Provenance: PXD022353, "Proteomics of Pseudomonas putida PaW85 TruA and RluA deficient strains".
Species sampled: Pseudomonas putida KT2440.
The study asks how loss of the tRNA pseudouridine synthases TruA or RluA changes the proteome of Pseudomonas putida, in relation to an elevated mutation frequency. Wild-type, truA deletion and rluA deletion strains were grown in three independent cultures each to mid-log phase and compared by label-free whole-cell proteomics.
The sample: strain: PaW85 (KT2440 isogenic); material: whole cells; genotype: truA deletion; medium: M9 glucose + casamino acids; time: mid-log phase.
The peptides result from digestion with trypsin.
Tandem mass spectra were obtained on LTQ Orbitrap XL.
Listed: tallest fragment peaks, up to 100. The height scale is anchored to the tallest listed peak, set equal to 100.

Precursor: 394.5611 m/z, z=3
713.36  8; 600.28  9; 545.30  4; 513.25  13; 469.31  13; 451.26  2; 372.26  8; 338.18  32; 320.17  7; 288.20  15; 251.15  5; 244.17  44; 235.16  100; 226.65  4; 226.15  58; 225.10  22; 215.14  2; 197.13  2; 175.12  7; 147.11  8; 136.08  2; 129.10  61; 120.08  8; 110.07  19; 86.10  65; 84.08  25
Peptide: ISHLFDPKPK 99%
Precursor mass error: +0.9 ppm
Explained intensity: 92%
From protein: UDP-3-O-acylglucosamine N-acyltransferase (lpxD, Q88MH0)
Location: 87-96
Taxon: Pseudomonas putida
Observed mass: 1180.661 Da
Residues whose order the peaks leave open: I1-H3, F5-D6
Peak annotations:
imm K-NH3: 84.08
imm L/I: 86.10
imm H: 110.07
imm F: 120.08
y_1-H2O: 129.10
y_1: 147.11
int(SH): 225.10
y_2-H2O: 226.15
y_4-NH3++: 226.65
y_4++: 235.16
y_2: 244.17
int(HL): 251.15
b_3-H2O: 320.17
b_3: 338.18
y_3: 372.26
b_4: 451.26
y_4: 469.31
int(HLFD): 513.25
b_6: 713.36